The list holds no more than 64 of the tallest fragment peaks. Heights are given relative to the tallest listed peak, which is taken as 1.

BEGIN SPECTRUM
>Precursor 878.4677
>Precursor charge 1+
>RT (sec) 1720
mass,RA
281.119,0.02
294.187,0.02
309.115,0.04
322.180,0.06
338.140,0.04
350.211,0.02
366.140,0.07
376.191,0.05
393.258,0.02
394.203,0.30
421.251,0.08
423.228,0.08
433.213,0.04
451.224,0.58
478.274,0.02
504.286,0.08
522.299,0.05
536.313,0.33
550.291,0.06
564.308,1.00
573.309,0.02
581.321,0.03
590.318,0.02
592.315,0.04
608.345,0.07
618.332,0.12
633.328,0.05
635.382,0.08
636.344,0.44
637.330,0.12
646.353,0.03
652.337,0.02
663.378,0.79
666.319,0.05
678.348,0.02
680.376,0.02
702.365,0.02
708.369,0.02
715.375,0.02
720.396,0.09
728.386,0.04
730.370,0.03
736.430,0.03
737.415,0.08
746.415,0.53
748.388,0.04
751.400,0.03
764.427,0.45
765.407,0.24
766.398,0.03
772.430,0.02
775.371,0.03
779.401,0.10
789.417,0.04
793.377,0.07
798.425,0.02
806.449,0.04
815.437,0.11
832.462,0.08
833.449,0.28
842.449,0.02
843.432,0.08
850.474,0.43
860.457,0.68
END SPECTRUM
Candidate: TGGVIGIDF, good
Mods: none
Chemical formula: C40H63N9O13
Calculated mass: 877.4545 Da
Precursor mass error: +6.7 ppm
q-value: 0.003
Protein match: DNA-dependent protein kinase catalytic subunit (PRKDC, P78527)
Peak labels: 281.119 is y2, 376.191 is y3-H2O, 394.203 is y3, 433.213 is y4-H2O, 451.224 is y4, 564.308 is y5, 663.378 is y6, 720.396 is y7, 860.457 is precursor-H2O

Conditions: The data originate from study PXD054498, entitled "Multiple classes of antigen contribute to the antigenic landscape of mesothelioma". The sample was taken from Homo sapiens. Sample conditions: material: pleural effusion cells; clinical group: epithelioid malignant pleural mesothelioma; extract: HLA class I peptides (W6/32 immunoprecipitation). Enzyme field: none; sample not digested. Data acquired on Bruker Daltonics timsTOF series.